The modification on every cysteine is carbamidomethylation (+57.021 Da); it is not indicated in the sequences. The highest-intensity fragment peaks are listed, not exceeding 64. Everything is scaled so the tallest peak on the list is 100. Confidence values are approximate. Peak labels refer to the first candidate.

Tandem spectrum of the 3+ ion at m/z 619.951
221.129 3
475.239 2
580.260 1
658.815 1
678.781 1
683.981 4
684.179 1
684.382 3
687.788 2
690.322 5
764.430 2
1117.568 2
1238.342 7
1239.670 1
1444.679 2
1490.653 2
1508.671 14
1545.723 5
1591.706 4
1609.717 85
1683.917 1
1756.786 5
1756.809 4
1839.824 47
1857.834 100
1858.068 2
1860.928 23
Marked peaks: y5 at 764.430; y8 +SHE at 1117.568; y10++ +M(+15.99)D at 690.322; y11 +E at 1508.671; y12 +T at 1609.717; y13 +F at 1756.786; y11-CH4SO at 1444.679; y11-H2O at 1490.653; y12-CH4SO at 1545.723; y12-H2O at 1591.706; a2 at 221.129; prec at 1857.834
Possible peptides:
1) TFTEM(+15.99)DSHEEK(+86.04)VFR | 0.35
2) anything else | 0.65
Observed mass: 1856.831 Da

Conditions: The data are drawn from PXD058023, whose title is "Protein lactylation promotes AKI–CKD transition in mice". Source species: Mus musculus. Recorded for this sample: material: kidney. Protease used: trypsin. The instrument in this experiment was timsTOF Pro. The peak lists were processed by MaxQuant, which moves fragments of known charge to their 1+ m/z.